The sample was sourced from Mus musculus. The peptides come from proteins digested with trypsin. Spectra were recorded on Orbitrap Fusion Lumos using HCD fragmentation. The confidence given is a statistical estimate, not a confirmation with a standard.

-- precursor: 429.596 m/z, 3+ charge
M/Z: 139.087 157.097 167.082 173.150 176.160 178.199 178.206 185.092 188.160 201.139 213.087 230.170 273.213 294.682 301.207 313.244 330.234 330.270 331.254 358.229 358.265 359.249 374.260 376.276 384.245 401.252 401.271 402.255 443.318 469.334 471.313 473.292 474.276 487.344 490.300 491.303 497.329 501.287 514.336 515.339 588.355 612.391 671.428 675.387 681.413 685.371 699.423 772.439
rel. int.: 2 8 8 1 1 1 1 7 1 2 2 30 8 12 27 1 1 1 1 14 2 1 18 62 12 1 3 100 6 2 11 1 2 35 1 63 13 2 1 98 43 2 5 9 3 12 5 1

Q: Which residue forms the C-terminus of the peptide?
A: K, lysine.

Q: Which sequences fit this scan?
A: (+229.16)-ATLPSPDK(+229.16) [confident, 99%]

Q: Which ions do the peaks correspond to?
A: PS-CO internal at 157.097, PS-H2O internal at 167.082, PS internal at 185.092, PD internal at 213.087, whole tag at 230.170, a1+ at 273.213, y3++ at 294.682, b1+ at 301.207, y1-H2O+ at 358.265, y1-NH3+ at 359.249, a2+ at 374.260, y1+ at 376.276, b2-H2O+ at 384.245, b2+ at 402.255, y2-H2O+ at 473.292, y2-NH3+ at 474.276, a3+ at 487.344, y2+ at 491.303, b3-H2O+ at 497.329, b3+ at 515.339, y3+ at 588.355, b4+ at 612.391, a5+ at 671.428, y4+ at 675.387, b5-H2O+ at 681.413, b5+ at 699.423, y5+ at 772.439

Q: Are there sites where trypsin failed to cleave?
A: None were missed.